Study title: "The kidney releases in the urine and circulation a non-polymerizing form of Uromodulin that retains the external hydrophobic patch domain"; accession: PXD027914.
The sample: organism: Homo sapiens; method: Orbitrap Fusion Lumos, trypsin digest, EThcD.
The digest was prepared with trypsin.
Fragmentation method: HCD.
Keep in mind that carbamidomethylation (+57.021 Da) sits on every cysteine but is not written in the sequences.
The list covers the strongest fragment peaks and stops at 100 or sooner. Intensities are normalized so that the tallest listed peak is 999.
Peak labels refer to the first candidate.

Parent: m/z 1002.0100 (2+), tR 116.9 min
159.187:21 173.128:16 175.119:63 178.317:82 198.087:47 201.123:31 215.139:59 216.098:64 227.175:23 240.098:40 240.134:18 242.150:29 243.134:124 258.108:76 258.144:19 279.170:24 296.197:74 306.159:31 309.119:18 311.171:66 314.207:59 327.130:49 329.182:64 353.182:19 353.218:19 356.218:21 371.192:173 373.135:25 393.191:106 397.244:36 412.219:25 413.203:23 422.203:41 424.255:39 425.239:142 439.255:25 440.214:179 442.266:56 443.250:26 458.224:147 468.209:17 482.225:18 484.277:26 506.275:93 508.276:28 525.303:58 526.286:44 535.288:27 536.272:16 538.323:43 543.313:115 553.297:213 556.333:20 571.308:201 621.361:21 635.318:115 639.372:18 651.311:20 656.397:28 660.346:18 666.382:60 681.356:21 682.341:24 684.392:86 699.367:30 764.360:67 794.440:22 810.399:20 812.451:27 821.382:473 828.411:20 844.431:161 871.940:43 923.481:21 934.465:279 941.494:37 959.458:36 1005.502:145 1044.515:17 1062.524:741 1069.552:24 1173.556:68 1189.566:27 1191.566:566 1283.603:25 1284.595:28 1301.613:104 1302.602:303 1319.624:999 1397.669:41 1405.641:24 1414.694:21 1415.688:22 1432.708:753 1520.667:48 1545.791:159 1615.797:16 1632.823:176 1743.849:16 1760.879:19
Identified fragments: 175.119 -> y1 +R, 306.159 -> y2 +M, 393.191 -> y3 +S, 506.275 -> y4 +L, 635.318 -> y5 +E, 764.360 -> y6 +E, 821.382 -> y7 +G, 934.465 -> y8 +L, 1005.502 -> y9 +A, 1062.524 -> y10 +G, 1191.566 -> y11 +E, 1319.624 -> y12 +Q, 1432.708 -> y13 +I, 1545.791 -> y14 +L, 1632.823 -> y15 +S, 1760.879 -> y16 +Q, 243.134 -> b2 +LE, 371.192 -> b3 +Q, 458.224 -> b4 +S, 571.308 -> b5 +L, 684.392 -> b6 +I, 812.451 -> b7 +Q, 941.494 -> b8 +E, 1069.552 -> b10 +GA, 1044.515 -> y10-H2O, 1173.556 -> y11-H2O, 1301.613 -> y12-H2O, 1302.602 -> y12-NH3, 651.311 -> y12-H2O++, 1414.694 -> y13-H2O, 1415.688 -> y13-NH3, 1615.797 -> y15-NH3, 1743.849 -> y16-NH3, 871.940 -> y16-H2O++, 353.182 -> b3-H2O, 440.214 -> b4-H2O, 553.297 -> b5-H2O, 666.382 -> b6-H2O, 794.440 -> b7-H2O, 923.481 -> b8-H2O, 215.139 -> a2, 543.313 -> a5, 656.397 -> a6, 173.128 -> int SL-CO, 198.087 -> int QS-H2O, 201.123 -> int SL, 216.098 -> int QS, 227.175 -> int LI, 240.098 -> int EQ-H2O, 242.150 -> int IQ, 258.108 -> int EQ, 296.197 -> int SLI-H2O, 311.171 -> int QSL-H2O, 314.207 -> int SLI, 329.182 -> int QSL, 442.266 -> int QSLI, 484.277 -> int LIQE
Suggested sequence: LEQSLIQEGALGEELSMR
Estimated confidence: 75%
Other contenders: IEQSLIQEGALGEELSMR - 25%
The I/L forms fit the peaks equally well.
Neutral mass: 2002.005 Da